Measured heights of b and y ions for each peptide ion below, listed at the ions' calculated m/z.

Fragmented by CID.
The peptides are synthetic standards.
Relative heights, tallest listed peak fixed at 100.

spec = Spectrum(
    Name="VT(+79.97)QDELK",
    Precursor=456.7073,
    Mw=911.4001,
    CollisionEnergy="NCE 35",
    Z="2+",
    Mz=[147.113,260.197,281.090,316.666,389.239,409.148,504.266,524.175,632.325,653.218,766.302,813.339],
    y=[12.0,100.0,22.0,3.0,19.0,25.0,26.0,10.0,79.0,23.0,6.0,42.0],
    label=["y1+","y2+","b2+","y5++","y3+","b3+","y4+","b4+","y5+","b5+","b6+","y6+"]
)

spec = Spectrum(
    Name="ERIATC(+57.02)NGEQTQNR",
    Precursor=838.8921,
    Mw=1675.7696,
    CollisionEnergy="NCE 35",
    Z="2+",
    Mz=[286.151,289.162,518.268,553.736,646.327,731.350,751.836,774.371,775.369,832.391,845.393,902.415,946.434,1031.458,1106.464,1159.516,1207.512,1260.564,1278.549,1388.622,1391.633,1502.665],
    y=[2.8,2.8,11.1,5.6,44.4,8.3,2.8,100.0,8.3,16.7,5.6,8.3,19.4,44.4,13.9,13.9,25.0,11.1,19.4,5.6,16.7,16.7],
    label=["b2+","y2+","y4+","y9++","y5+","b6+","b13++","y13++","y6+","y7+","b7+","b8+","y8+","b9+","y9+","b10+","y10+","b11+","y11+","b12+","y12+","b13+"]
)

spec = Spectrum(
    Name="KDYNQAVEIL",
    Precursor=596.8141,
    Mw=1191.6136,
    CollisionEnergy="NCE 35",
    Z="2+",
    Mz=[245.186,374.229,410.203,474.725,521.235,531.267,544.334,672.393,786.436,819.400,948.442,949.499,1061.526,1064.526],
    y=[10.0,1.0,2.0,10.0,5.0,100.0,1.0,18.0,2.0,7.0,33.0,11.0,7.0,3.0],
    label=["y2+","y3+","b7++","b8++","b4+","b9++","y5+","y6+","y7+","b7+","b8+","y8+","b9+","y9+"]
)

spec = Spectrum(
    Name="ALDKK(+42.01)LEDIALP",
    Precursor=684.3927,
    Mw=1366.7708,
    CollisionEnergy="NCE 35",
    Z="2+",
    Mz=[229.155,300.155,413.276,534.800,570.319,598.356,626.861,648.874,711.440,840.483,955.509,1068.594,1139.631,1252.715],
    y=[2.0,1.0,2.0,2.0,35.0,2.0,100.0,1.0,1.0,2.0,1.0,5.0,16.0,20.0],
    label=["y2+","b3+","y4+","b9++","b10++","b5+","b11++","y11++","b6+","b7+","b8+","b9+","b10+","b11+"]
)

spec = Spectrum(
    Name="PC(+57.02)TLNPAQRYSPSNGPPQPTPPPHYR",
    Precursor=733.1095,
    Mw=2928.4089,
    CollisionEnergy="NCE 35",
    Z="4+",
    Mz=[238.124,258.091,286.651,335.177,338.182,359.138,383.703,434.227,472.222,475.241,482.754,486.581,519.761,572.294,586.265,595.309,601.293,631.308,643.836,644.809,669.347,672.346,683.318,693.335,726.028,736.851,754.355,766.399,782.058,793.873,820.072,821.410,822.383,857.767,864.926,867.447,870.910,882.414,891.449,919.106,919.436,944.793,946.458,964.500,983.465,1024.508,1082.516,1092.558,1172.583,1189.611,1201.578,1288.610],
    y=[1.0,3.0,2.0,7.0,2.0,2.0,52.0,2.0,3.0,4.0,21.0,2.0,5.0,12.0,12.0,4.0,5.0,1.0,24.0,48.0,22.0,7.0,4.0,4.0,2.0,3.0,3.0,81.0,5.0,19.0,3.0,6.0,54.0,5.0,10.0,9.0,12.0,2.0,18.0,2.0,9.0,7.0,11.0,76.0,100.0,2.0,27.0,3.0,3.0,8.0,1.0,3.0],
    label=["y3++","b2+","y4++","y5++","y2+","b3+","y6++","y7++","b4+","y3+","y8++","y13+++","b9++","y4+","b5+","y10++","b10++","y17+++","y11++","b11++","y5+","y12++","b6+","b12++","y19+++","b13++","b7+","y6+","y21+++","b14++","y22+++","y15++","b15++","y23+++","y16++","y7+","b16++","b8+","y24+++","b25+++","b17++","y25+++","y17++","y8+","b18++","y18++","b20++","y9+","y21++","y10+","b10+","b11+"]
)

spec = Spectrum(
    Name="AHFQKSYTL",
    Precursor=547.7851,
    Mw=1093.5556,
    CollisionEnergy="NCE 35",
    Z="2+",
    Mz=[209.103,233.150,356.172,396.213,431.714,482.238,483.245,484.230,512.267,611.340,612.325,699.357,739.398,862.421,886.467,963.468],
    y=[58.0,13.0,26.0,1.0,5.0,24.0,9.0,13.0,41.0,11.0,10.0,3.0,22.0,13.0,100.0,3.0],
    label=["b2+","y2+","b3+","y3+","b7++","b8++","y4+","b4+","y8++","y5+","b5+","b6+","y6+","b7+","y7+","b8+"]
)

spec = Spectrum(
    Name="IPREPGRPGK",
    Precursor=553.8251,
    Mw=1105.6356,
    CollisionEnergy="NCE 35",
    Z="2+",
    Mz=[301.187,367.245,403.735,448.757,452.262,457.288,480.772,496.288,497.283,514.310,593.341,611.362,650.362,740.405,806.463],
    y=[12.9,11.3,100.0,21.0,3.2,1.6,32.3,59.7,25.8,3.2,6.5,53.2,4.8,19.4,11.3],
    label=["y3+","b3+","b7++","y8++","b8++","y4+","b9++","b4+","y9++","y5+","b5+","y6+","b6+","y7+","b7+"]
)

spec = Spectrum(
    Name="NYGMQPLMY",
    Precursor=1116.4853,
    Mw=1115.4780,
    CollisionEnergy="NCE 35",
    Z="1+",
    Mz=[335.135,466.175,523.258,594.234,651.317,691.287,782.358,804.371,839.379,935.411,1002.442],
    y=[6.9,10.3,100.0,34.5,15.5,3.4,3.4,29.3,8.6,91.4,13.8],
    label=["b3+","b4+","y4+","b5+","y5+","b6+","y6+","b7+","y7+","b8+","y8+"]
)

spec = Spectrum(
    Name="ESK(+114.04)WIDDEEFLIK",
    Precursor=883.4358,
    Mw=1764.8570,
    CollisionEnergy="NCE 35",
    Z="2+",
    Mz=[260.197,373.281,389.721,437.209,459.220,494.722,504.748,520.349,559.243,623.765,645.299,649.392,654.330,697.299,753.841,758.383,775.398,778.435,810.383,818.914,873.410,893.461,988.437,1008.488,1117.480,1121.573,1246.522,1307.652,1393.591,1506.675,1619.759],
    y=[5.0,14.0,2.0,12.0,17.0,3.0,2.0,23.0,3.0,2.0,13.0,12.0,5.0,4.0,13.0,16.0,30.0,26.0,8.0,23.0,7.0,29.0,7.0,100.0,2.0,83.0,7.0,70.0,5.0,13.0,7.0],
    label=["y2+","y3+","y6++","b6++","b3+","b7++","y8++","y4+","b8++","b9++","b4+","y5+","y10++","b10++","b11++","b5+","y11++","y6+","b12++","y12++","b6+","y7+","b7+","y8+","b8+","y9+","b9+","y10+","b10+","b11+","b12+"]
)